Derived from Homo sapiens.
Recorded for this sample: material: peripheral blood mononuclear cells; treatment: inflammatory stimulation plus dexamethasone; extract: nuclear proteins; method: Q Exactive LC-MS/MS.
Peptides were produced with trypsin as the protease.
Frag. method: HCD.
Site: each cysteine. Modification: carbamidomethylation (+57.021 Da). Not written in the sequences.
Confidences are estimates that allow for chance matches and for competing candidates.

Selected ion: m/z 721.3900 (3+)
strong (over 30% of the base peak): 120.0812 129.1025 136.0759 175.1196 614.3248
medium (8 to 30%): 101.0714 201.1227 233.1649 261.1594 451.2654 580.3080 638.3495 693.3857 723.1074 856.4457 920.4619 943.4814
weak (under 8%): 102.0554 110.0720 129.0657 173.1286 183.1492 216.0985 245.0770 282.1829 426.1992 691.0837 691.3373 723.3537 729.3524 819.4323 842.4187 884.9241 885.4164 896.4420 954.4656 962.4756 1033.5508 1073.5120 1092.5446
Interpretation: KFIKPIFTDESYLELYR
Confidence: 0.90
Modified residues: none | Calculated monoisotopic mass: 2161.1459 Da | Precursor mass error: +1.0 ppm | Share of listed intensity explained: 37% | Backbone bonds with an ion: 6 of 16 | Organism: Homo sapiens | Residues the ladder does not order: K1-E10, L15-Y16
Matched peaks:
* 102.06 = immonium E
* 120.08 = immonium F
* 136.08 = immonium Y
* 175.12 = y1
* 451.27 = y3
* 580.31 = y4
* 693.39 = y5
* 856.45 = y6
* 943.48 = y7